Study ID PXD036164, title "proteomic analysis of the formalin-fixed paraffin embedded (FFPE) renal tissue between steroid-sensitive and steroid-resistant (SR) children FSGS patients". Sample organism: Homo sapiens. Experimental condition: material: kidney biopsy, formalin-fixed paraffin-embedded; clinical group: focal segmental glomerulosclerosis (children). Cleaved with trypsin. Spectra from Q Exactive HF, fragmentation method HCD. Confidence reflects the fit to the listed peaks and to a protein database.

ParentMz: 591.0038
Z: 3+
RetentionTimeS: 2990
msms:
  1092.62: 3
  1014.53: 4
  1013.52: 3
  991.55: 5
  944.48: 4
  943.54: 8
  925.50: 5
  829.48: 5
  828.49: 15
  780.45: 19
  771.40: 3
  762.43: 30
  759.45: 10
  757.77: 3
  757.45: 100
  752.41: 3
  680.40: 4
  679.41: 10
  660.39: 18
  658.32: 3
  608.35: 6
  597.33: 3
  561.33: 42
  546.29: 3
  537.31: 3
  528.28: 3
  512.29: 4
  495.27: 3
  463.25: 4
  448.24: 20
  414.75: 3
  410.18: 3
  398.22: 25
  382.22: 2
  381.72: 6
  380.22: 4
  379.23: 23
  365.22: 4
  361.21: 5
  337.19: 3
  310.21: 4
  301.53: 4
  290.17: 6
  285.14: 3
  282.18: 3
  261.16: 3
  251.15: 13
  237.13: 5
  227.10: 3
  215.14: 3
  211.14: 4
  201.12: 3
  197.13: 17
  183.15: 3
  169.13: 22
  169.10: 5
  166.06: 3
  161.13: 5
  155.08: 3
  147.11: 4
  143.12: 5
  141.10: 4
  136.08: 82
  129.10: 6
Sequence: IHFPLATYAPVISAE[+14.0157]K (55%) / IHFPLATYAPVISAEK[+14.0157] (35%)
Observed mass: 1769.990 Da
Peak annotations (top candidate): 129.10 y1-H2O; 136.08 immonium Y; 141.10 int. AP-CO; 147.11 y1; 169.10 int. AP; 169.13 int. PV-CO; 183.15 int. PL-CO; 197.13 int. PV; 201.12 int. IS; 211.14 int. PL; 251.15 b2; 282.18 int. PLA; 285.14 int. HF; 290.17 y2; 310.21 int. PVI; 361.21 y3; 379.23 y7^2; 381.72 b7-H2O^2; 398.22 b3; 448.24 y4; 463.25 b8-H2O^2; 495.27 b4; 561.33 y5; 608.35 b5; 660.39 y6; 679.41 b6; 752.41 y14-NH3^2; 757.45 y7; 762.43 b7-H2O; 780.45 b7; 828.49 y8; 925.50 b8-H2O; 991.55 y9; 1014.53 b9